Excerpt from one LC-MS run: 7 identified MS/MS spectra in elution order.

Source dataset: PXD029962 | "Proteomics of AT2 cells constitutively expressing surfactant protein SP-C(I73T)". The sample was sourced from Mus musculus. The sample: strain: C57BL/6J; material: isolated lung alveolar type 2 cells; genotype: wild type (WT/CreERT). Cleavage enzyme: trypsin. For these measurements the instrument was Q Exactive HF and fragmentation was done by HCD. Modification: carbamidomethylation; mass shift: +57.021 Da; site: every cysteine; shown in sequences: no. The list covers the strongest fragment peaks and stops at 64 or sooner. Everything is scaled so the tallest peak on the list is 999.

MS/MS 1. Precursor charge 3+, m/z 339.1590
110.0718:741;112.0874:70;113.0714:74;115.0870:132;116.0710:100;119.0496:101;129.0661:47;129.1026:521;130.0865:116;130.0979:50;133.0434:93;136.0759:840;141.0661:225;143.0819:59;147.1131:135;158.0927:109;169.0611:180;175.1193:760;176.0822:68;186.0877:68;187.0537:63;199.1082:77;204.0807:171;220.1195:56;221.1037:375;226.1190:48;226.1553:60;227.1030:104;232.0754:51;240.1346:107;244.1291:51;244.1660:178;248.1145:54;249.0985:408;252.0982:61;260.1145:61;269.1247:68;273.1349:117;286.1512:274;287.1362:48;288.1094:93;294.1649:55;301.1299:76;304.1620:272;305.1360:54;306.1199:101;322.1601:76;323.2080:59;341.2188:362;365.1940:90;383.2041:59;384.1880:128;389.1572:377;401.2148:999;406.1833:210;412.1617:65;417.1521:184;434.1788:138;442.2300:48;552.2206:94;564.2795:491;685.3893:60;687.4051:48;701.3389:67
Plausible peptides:
  EGQHYPER (99%)
Modified residues: none
Elemental formula: C43H62N14O15
Explained intensity: 51%
Ions assigned: 110.0718: imm H, 112.0874: imm R-NH3, 136.0759: imm Y, 158.0927: y1-NH3+, 169.0611: b2-H2O+, 175.1193: y1+, 186.0877: int. GQ, 199.1082: int. PE-CO, 227.1030: int. PE, 273.1349: int. HY-CO, 286.1512: y2-H2O+, 287.1362: a3+, 301.1299: int. HY, 304.1620: y2+, 383.2041: y3-H2O+, 384.1880: y3-NH3+, 401.2148: y3+, 434.1788: b4-H2O+, 564.2795: y4+, 701.3389: y5+

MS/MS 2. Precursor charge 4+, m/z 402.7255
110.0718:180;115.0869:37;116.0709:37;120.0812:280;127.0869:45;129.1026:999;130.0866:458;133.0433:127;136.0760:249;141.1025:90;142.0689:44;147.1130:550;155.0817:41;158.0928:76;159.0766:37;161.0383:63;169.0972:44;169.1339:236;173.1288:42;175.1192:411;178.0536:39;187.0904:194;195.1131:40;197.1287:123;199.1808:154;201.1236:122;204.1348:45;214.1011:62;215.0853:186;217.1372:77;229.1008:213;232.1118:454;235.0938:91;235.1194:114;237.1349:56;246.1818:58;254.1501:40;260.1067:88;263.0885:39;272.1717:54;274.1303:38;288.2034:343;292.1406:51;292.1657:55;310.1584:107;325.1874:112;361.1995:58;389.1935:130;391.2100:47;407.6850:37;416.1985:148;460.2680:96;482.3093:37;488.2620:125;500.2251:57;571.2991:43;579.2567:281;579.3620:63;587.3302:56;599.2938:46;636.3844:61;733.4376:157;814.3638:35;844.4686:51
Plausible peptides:
  CVYKPVQPGPHVVK (99%)
Modified residues: only the fixed ones
Elemental formula: C74H118N20O18S
Explained intensity: 48%
Ions assigned: 110.0718: imm H, 129.1026: y1-H2O+, 130.0866: y1-NH3+, 133.0433: a1+, 136.0760: imm Y, 147.1130: y1+, 173.1288: y3++, 232.1118: a2+, 246.1818: y2+, 260.1067: b2+, 292.1406: int. GPH, 325.1874: int. PVQ, 389.1935: int. PGPH, 391.2100: int. GPHV, 482.3093: y4+, 488.2620: int. PGPHV, 579.3620: y5+, 587.3302: int. PGPHVV, 636.3844: y6+, 733.4376: y7+, 844.4686: y8-NH3+

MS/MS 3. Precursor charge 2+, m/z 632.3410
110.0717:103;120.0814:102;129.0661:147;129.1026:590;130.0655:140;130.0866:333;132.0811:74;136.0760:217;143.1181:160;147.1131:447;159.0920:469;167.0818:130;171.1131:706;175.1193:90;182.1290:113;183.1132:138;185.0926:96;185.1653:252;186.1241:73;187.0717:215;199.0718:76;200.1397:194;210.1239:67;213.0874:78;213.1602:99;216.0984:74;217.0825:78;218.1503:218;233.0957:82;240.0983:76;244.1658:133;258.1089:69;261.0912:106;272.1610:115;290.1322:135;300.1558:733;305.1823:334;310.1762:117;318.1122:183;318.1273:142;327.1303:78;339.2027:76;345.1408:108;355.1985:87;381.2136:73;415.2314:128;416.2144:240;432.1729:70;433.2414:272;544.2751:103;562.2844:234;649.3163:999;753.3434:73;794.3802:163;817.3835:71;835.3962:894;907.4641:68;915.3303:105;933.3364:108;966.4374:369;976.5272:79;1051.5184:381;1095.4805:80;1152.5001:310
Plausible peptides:
  LVGSLSNAYSPR (90%)
Modified residues: none
Elemental formula: C55H90N16O18
Explained intensity: 10%
Ions assigned: 136.0760: imm Y, 175.1193: y1+, 185.1653: a2+, 213.1602: b2+, 339.2027: b4-H2O+, 794.3802: y7+, 907.4641: y8+, 1051.5184: y10+
Likely interfering peptide: LGEMWSEQSAK, charge 2, m/z 633.30; its peaks: 147.1131: y1+, 171.1131: b2+, 218.1503: y2+, 300.1558: b3+, 305.1823: y3+, 433.2414: y4+, 562.2844: y5+, 649.3163: y6+, 835.3962: y7+, 966.4374: y8+, 1095.4805: y9+, 1152.5001: y10+

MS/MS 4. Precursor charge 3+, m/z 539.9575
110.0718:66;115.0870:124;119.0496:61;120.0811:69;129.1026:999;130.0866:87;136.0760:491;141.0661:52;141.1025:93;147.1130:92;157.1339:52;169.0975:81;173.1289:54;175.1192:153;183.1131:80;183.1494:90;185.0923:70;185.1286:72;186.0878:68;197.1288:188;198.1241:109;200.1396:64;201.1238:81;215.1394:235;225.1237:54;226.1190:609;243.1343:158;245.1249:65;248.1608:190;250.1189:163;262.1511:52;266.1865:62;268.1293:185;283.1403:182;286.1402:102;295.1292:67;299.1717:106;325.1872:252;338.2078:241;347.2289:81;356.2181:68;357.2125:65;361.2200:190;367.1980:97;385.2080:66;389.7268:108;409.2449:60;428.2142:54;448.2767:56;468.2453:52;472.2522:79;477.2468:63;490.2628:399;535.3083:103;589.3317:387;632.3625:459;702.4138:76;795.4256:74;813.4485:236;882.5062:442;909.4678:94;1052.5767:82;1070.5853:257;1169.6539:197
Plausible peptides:
  ELLANPANYPSTVTK (99%)
Modified residues: none
Elemental formula: C72H116N18O24
Explained intensity: 42%
Ions assigned: 129.1026: y1-H2O+, 130.0866: y1-NH3+, 136.0760: imm Y, 147.1130: y1+, 215.1394: a2+, 225.1237: b2-H2O+, 243.1343: b2+, 248.1608: y2+, 268.1293: int. PST-H2O, 283.1403: int. ANP, 286.1402: int. PST, 299.1717: int. LAN, 338.2078: b3-H2O+, 347.2289: y3+, 356.2181: b3+, 385.2080: int. PSTV, 409.2449: b4-H2O+, 448.2767: y4+, 535.3083: y5+, 632.3625: y6+, 795.4256: y7+, 909.4678: y8+

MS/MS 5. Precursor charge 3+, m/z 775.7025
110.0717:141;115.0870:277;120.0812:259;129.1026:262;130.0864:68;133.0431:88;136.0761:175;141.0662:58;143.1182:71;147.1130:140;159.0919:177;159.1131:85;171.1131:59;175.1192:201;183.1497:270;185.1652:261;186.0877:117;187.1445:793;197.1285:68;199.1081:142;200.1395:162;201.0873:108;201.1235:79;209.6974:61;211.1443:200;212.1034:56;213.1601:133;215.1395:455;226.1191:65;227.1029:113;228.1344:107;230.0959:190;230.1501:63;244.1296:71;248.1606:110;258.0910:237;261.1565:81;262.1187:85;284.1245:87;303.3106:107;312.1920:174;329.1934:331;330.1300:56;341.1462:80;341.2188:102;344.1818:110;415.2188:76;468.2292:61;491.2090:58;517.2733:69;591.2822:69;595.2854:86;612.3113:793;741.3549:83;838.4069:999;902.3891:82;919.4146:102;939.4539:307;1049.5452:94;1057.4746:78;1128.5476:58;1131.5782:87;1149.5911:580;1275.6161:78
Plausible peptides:
  TLEAEFNNPCPLTPEPGEGPR (99%)
Modified residues: only the fixed ones
Elemental formula: C100H153N27O35S
Explained intensity: 68%
Ions assigned: 120.0812: imm F, 133.0431: imm C(cam), 171.1131: int. TP-CO, 175.1192: y1+, 183.1497: int. PL-CO, 187.1445: a2+, 197.1285: b2-H2O+, 199.1081: int. TP, 201.0873: int. EA, 211.1443: int. PL, 212.1034: int. NP, 215.1395: b2+, 227.1029: int. PE, 230.0959: int. PC-CO, 258.0910: int. PC, 262.1187: int. FN, 284.1245: int. EPG, 312.1920: int. PLT, 329.1934: y3+, 330.1300: int. EAE, 341.1462: int. PGEG, 344.1818: b3+, 415.2188: b4+, 468.2292: int. PCPL, 595.2854: y6-NH3+, 612.3113: y6+, 741.3549: y7+, 838.4069: y8+, 902.3891: b8-NH3+, 919.4146: b8+, 939.4539: y9+, 1131.5782: y11-H2O+, 1149.5911: y11+

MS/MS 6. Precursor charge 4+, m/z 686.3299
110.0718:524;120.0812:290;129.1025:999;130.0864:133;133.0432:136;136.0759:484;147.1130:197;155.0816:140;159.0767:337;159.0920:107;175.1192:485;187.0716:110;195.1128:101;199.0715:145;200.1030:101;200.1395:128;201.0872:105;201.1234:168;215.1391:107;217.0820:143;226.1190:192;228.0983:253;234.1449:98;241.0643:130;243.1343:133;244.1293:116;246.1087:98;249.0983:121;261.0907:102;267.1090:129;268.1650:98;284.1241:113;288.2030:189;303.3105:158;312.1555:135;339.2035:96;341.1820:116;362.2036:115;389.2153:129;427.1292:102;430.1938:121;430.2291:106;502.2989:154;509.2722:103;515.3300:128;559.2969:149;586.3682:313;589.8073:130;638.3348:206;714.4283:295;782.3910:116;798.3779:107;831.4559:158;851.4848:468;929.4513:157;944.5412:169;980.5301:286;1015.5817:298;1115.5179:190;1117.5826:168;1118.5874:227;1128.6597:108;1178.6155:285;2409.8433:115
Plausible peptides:
  DAKDKLESEMEDAYHEHQANLLR (99%)
Modified residues: none
Elemental formula: C115H180N34O42S
Explained intensity: 36%
Ions assigned: 110.0718: imm H, 136.0759: imm Y, 159.0767: a2+, 175.1192: y1+, 187.0716: b2+, 288.2030: y2+, 430.1938: b4+, 515.3300: y4+, 559.2969: y9++, 586.3682: y5+, 714.4283: y6+, 798.3779: y13++, 851.4848: y7+, 980.5301: y8+, 1117.5826: y9+, 1118.5874: y9+ M+1

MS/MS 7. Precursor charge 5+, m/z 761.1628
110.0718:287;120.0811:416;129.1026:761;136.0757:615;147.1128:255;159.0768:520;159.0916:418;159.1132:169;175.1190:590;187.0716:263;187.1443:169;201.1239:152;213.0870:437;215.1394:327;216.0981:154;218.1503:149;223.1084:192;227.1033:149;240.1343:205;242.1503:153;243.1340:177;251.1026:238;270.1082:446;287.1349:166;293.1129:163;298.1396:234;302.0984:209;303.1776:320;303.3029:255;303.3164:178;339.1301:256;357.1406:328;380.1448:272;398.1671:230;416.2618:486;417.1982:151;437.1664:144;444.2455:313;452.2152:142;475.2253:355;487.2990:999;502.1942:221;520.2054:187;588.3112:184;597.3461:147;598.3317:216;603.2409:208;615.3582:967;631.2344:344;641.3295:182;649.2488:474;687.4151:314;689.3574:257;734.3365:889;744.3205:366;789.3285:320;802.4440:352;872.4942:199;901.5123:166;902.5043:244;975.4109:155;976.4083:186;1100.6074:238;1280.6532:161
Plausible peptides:
  DADETKEWIEEKNQALNTDNYGHDLASVQALQR (90%)
Modified residues: none
Elemental formula: C161H249N47O60
Explained intensity: 36%
Ions assigned: 110.0718: imm H, 136.0757: imm Y, 159.0768: a2+, 159.0916: imm W, 175.1190: y1+, 187.0716: b2+, 302.0984: b3+, 303.1776: y2+, 416.2618: y3+, 487.2990: y4+, 598.3317: y5-NH3+, 615.3582: y5+, 789.3285: b7+, 872.4942: y8+, 975.4109: b8+, 976.4083: b8+ M+1, 1100.6074: y10+